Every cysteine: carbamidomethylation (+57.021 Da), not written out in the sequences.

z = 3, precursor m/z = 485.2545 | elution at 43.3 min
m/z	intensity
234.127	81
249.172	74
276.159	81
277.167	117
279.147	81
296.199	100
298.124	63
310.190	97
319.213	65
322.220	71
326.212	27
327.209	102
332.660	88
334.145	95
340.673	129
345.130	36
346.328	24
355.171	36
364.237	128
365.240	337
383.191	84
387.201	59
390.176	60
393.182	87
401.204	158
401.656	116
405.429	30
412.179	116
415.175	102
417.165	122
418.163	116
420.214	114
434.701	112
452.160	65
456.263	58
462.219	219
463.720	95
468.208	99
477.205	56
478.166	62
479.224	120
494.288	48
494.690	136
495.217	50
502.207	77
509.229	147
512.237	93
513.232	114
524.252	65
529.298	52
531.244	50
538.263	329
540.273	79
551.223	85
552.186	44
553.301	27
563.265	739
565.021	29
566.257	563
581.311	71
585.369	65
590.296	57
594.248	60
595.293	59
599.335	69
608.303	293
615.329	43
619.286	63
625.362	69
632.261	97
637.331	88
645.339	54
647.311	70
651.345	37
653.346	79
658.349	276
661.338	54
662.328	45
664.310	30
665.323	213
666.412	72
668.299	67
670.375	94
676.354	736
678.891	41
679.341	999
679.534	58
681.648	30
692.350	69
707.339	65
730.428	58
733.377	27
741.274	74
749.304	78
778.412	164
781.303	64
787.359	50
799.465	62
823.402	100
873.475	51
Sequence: LHIEDAVITGEEK
Conf.: high, 99%
Runners-up: none
Mods: none
Elemental formula: C63H104N16O23
Calculated mass: 1452.7460 Da
Precursor error: -3.0 ppm
Intensity explained: 37%
Backbone bonds with an ion: 7 of 12
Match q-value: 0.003
Precursor neutral mass: 1452.742 Da
Order not shown by the fragments: L1-I3, E4-D5, G10-E11, E12-K13
Annotated peaks: y2 276.159, y4 462.219, y5 563.265, y6 676.354, b3 364.237, b5 608.303, b6 679.341, b7 778.412, y6-H2O 658.349, y12-NH3 2+ 662.328, b5-H2O 590.296, b6-H2O 661.338, b8-H2O 873.475, a6 651.345, internal ITGE 401.204, internal TGEE 417.165, internal HIED 495.217

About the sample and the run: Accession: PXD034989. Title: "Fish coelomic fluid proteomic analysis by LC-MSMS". For digestion, trypsin was used. The instrument used was timsTOF Pro.